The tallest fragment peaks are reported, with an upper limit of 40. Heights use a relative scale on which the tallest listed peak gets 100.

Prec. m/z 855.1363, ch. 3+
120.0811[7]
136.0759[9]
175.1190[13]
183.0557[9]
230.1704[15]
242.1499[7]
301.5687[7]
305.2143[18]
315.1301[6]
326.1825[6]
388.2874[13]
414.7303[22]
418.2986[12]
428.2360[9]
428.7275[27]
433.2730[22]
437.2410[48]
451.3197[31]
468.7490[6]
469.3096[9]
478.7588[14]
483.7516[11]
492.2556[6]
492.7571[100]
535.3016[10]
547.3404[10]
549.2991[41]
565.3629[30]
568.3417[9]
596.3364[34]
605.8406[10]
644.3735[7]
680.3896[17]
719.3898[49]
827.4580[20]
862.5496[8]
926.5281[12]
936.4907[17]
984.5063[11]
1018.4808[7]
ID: [TMTpro]-LEGDHQLLQEGLVFDNK[TMTpro], firm
Formula: C102[13C]14H185N25[15N]4O35
Theoretical neutral mass: 2562.3939 Da
Mass error: -2.7 ppm
Share of listed intensity explained: 58%
Organism: Rattus norvegicus
Order not shown by the fragments: G3-D4, Q9-L12
Fragment ions: 120.0811 [immonium F], 242.1499 [internal QL], 305.2143 [intact tag], 315.1301 [internal QEG], 418.2986 [b1], 428.7275 [b5²⁺], 451.3197 [y1], 483.7516 [b6-H2O²⁺], 492.7571 [b6²⁺], 547.3404 [b2], 549.2991 [b7²⁺], 565.3629 [y2], 605.8406 [b8²⁺], 680.3896 [y3], 719.3898 [b4], 827.4580 [y4], 926.5281 [y5], 984.5063 [b6]

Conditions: Derived from Rattus norvegicus. Recorded for this sample: material: whole brain. The sample was digested using trypsin. Acquired on Orbitrap Fusion with HCD.